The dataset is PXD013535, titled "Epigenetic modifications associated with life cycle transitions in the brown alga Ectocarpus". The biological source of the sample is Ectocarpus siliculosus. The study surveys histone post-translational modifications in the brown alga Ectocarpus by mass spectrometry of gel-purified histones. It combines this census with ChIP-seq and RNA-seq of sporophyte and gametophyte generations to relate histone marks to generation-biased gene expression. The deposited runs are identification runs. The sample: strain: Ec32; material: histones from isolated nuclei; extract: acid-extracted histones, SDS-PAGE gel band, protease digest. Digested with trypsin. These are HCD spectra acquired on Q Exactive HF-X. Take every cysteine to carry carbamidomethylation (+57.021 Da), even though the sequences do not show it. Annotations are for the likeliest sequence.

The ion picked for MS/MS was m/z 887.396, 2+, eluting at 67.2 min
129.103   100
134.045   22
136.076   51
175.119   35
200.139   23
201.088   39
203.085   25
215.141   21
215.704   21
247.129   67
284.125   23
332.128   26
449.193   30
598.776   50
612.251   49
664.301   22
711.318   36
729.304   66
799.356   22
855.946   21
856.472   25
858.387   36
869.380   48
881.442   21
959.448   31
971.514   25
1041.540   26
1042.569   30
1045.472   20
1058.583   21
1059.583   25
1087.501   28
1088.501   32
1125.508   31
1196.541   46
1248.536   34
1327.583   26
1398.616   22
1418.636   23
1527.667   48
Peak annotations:
134.05,y1
247.13,y2
729.30,b7
1125.51,b11
1196.54,b12
598.78,b12 2+
1327.58,b13
664.30,b13 2+
1398.62,b14
1527.67,b15
284.13,internal GPE
332.13,internal MAE
Proposed peptide: SDDKGPEPEGLAMAEID [90%]
Share of listed intensity explained: 33% | From protein: Alkaline phosphatase (Esi_0016_0048, D7FLI4) | Location: 409-425